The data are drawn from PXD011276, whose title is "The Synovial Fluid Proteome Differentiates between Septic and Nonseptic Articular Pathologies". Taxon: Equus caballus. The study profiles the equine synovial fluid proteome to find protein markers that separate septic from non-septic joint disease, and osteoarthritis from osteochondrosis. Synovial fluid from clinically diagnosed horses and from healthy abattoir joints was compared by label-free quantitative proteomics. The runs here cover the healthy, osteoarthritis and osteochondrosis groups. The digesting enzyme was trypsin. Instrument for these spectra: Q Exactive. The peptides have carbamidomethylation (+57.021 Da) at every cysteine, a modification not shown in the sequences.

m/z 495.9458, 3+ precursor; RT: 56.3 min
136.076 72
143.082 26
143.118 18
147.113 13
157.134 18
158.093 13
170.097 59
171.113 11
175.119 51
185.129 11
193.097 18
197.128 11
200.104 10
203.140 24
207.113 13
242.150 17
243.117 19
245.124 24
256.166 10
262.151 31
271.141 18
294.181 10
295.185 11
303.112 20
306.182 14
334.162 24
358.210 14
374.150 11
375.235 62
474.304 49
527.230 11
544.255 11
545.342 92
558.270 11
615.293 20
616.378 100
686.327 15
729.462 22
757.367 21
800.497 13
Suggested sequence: AAQLCAAALAAVLSR (0.99)
Calculated mass: 1484.8133 Da
Bonds covered: 12 of 14
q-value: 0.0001
Source protein: Hexokinase-3 (HK3, F6Z3G9)
Residues: 395-409
Residues whose order the peaks leave open: L4-C5
Peak assignments:
- y1, 175.119
- y2, 262.151
- y3, 375.235
- y4, 474.304
- y5, 545.342
- y6, 616.378
- y7, 729.462
- y8, 800.497
- b2, 143.082
- b3, 271.141
- b5, 544.255
- b6, 615.293
- b7, 686.327
- b8, 757.367
- y1-NH3, 158.093
- y2-NH3, 245.124
- y3-NH3, 358.210
- b5-NH3, 527.230
- int AV-CO, 143.118
- int AL-CO, 157.134
- int AV, 171.113
- int AL, 185.129
- int AQ, 200.104
- int QL, 242.150
- int AAL, 256.166
- int CAA, 303.112
- int CAAA, 374.150